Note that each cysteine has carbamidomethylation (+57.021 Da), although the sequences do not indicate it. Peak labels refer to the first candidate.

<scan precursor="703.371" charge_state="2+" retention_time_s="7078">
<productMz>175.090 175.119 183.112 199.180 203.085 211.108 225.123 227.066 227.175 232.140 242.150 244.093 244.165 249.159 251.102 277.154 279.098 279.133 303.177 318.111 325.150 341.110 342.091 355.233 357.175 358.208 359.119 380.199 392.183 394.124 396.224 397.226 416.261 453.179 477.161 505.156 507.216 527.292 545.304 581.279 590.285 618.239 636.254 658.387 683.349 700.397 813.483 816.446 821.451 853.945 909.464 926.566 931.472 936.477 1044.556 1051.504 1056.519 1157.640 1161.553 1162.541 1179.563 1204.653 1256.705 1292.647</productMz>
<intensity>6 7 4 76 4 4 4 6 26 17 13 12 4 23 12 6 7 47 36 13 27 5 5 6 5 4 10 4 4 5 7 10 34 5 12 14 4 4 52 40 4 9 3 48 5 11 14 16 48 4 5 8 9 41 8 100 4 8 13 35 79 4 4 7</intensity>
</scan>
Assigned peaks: 175.119 (y1 +R), 232.140 (y2 +G), 303.177 (y3 +A), 416.261 (y4 +I), 545.304 (y5 +E), 658.387 (y6 +L), 821.451 (y7 +Y), 936.477 (y8 +D), 1051.504 (y9 +D), 1179.563 (y10 +Q), 590.285 (y10++), 1292.647 (y11 +L), 227.175 (b2 +LL), 355.233 (b3 +Q), 527.292 (y5-H2O), 1161.553 (y10-H2O), 1162.541 (y10-NH3), 581.279 (y10-H2O++), 199.180 (a2), 242.150 (internal LQ), 244.093 (internal QD), 251.102 (internal DY-CO), 279.098 (internal DY), 357.175 (internal LQD), 359.119 (internal QDD), 392.183 (internal DYL), 394.124 (internal DDY)
Sequence: LLQDDYLEIAGR (very strong, 99%)
Calculated monoisotopic mass: 1404.7249 Da
Intensity explained: 69%
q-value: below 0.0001
Protein's organism: Aquifex aeolicus
Likely interfering peptide: YIQGYTEVLIDPDKESLK (3+, m/z 704.37): 277.154 (b2), 816.446 (y7), 931.472 (y8), 1044.556 (y9), 1157.640 (y10), 1256.705 (y11)

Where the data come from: The biological source of the sample is Aquifex aeolicus. Sample details: strain: VF5; material: cells; medium: SME mineral medium with thiosulfate under H2/CO2; time: late exponential phase; extract: total protein extract (5% SDS), S-Trap digestion. Peptides were generated by digestion with trypsin. Mass spectrometer: Q Exactive. Fragmentation method: HCD.